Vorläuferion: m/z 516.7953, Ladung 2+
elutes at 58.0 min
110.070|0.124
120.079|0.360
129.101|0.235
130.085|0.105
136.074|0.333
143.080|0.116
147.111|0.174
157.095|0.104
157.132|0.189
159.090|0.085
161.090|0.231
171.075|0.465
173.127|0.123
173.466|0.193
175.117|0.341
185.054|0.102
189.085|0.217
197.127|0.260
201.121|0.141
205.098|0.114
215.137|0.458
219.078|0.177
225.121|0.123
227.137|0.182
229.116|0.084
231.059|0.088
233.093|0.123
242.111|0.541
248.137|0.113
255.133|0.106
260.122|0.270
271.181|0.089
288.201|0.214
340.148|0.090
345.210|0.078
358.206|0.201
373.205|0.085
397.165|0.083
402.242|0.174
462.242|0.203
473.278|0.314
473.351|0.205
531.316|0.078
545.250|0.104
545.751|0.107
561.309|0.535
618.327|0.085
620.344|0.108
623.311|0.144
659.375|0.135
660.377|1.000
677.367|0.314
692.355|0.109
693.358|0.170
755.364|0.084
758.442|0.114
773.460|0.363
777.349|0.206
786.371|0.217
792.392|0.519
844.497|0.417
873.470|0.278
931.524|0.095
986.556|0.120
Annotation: 175.12 is y1 +R | 462.24 is y3 +TW | 561.31 is y4 +V | 660.38 is y5 +V | 773.46 is y6 +I | 844.50 is y7 +A | 931.52 is y8 +S | 189.09 is b2 +TS | 260.12 is b3 +A | 373.21 is b4 +I | 171.08 is b2-H2O | 242.11 is b3-H2O | 161.09 is a2 | 345.21 is a4 | 159.09 is imm W
Putative peptide: TSAIVVTWR
Match confidence: very high
Mods: none
Mass error: -0.3 ppm
Share of listed intensity explained: 37%
Protein: Vascular cell adhesion protein 1 (H4Q32_009819, A0ABQ8MT92)
Location: 331-339
Protein's organism: Labeo rohita
Residues the ladder does not order: T7-W8

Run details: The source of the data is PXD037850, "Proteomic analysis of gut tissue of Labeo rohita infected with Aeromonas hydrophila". Biological source: Labeo rohita. Conditions of this sample: material: intestine tissue; treatment: vehicle (PBS injection); time: 48 hours post infection. Enzymatic digestion was performed using trypsin. Instrument = Orbitrap Fusion; fragmentation = HCD.